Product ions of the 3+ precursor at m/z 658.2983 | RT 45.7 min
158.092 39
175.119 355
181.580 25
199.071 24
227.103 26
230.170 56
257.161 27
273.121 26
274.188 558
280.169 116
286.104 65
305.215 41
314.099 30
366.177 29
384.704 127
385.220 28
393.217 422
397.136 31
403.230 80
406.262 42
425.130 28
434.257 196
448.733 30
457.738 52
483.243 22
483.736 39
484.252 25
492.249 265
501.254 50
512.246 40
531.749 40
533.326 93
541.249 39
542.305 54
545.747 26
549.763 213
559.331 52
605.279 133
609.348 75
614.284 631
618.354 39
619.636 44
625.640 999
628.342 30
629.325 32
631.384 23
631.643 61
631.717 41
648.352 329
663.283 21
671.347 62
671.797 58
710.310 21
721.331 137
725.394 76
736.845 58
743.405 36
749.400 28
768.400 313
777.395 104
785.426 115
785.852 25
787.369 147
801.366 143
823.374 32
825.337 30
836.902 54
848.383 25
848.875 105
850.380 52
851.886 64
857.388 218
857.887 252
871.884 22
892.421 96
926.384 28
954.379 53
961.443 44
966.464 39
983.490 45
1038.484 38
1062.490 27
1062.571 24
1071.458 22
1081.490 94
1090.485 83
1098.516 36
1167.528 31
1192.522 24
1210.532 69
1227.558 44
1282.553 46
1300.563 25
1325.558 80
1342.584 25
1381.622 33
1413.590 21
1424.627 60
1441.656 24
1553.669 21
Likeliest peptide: (tmtpro)-EVDEDS(ph)EPEREVR (prob. 99%)
Molecular formula: C71[13C]7H127N20[15N]2O35P; Precursor error: -0.8 ppm; Intensity explained: 68%; Bonds covered: 11 of 12; Species: Homo sapiens
Marked peaks:
  175.119 y1
  274.188 y2
  403.230 y3
  559.331 y4
  280.169 y4 2+
  785.426 y6
  393.217 y6 2+
  457.738 y7 2+
  434.257 b1
  533.326 b2
  648.352 b3
  777.395 b4
  892.421 b5
  158.092 y1-NH3
  257.161 y2-NH3
  385.220 y3-H2O
  542.305 y4-NH3
  671.347 y5-NH3
  768.400 y6-NH3
  384.704 y6-NH3 2+
  448.733 y7-H2O 2+
  983.490 y8-H3PO4
  492.249 y8-H3PO4 2+
  1098.516 y9-H3PO4
  549.763 y9-H3PO4 2+
  1227.558 y10-H3PO4
  614.284 y10-H3PO4 2+
  1342.584 y11-H3PO4
  671.797 y11-H3PO4 2+
  1441.656 y12-H3PO4
  721.331 y12-H3PO4 2+
  961.443 b6-H3PO4
  1090.485 b7-H3PO4
  736.845 b10-H3PO4 2+
  801.366 b11-H3PO4 2+
  406.262 a1
  749.400 a4
  625.640 p-H3PO4 3+
  227.103 int EP
  512.246 int EPER
  305.215 tag ion

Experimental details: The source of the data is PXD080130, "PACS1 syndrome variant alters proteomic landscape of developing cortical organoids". Material from Homo sapiens was analysed. Sample details: material: cortical organoids. Peptides were produced with trypsin as the protease. Fragmentation by HCD; spectra measured on Orbitrap Fusion Lumos.